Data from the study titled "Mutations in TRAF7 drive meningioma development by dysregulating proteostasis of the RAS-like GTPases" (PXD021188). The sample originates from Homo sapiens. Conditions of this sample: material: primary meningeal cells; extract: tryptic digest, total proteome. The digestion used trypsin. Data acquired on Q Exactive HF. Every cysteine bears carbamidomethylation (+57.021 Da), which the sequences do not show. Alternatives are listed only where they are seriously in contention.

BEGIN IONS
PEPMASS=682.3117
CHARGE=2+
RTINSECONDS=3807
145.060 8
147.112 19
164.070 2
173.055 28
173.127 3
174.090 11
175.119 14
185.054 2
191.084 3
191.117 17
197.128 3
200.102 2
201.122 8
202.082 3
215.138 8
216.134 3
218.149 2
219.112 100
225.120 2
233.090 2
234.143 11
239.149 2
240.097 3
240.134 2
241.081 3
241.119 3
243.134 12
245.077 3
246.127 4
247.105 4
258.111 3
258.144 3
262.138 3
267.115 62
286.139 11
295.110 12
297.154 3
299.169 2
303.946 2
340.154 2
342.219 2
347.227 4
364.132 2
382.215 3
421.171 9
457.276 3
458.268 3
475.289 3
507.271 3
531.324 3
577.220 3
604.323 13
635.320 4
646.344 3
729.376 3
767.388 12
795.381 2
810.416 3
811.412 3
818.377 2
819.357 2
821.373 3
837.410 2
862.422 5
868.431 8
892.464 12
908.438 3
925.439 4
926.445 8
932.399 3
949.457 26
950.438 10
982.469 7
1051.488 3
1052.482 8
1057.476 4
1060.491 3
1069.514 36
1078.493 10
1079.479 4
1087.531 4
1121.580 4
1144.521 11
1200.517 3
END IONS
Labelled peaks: a2 267.12, y9 1069.51, y1 147.11, y5 604.32, b2 295.11, y6 767.39, y2 234.14, internal YEQ 421.17, y9-NH3 1052.48, y7 868.43, y8 982.47, y3 347.23, y9-H2O 1051.49, y4-H2O 457.28, y4 475.29, y2-H2O 216.13, y4-NH3 458.27, b3-H2O 364.13
Call: YMSNTYEQLSK, almost certain
Elemental formula: C59H90N14O21S
Explained intensity: 33%
Bonds covered: 9 of 10
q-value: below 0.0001
Source protein: Ubiquitin carboxyl-terminal hydrolase 4 (USP4, Q13107)
Position in protein: 187-197
Taxon: Homo sapiens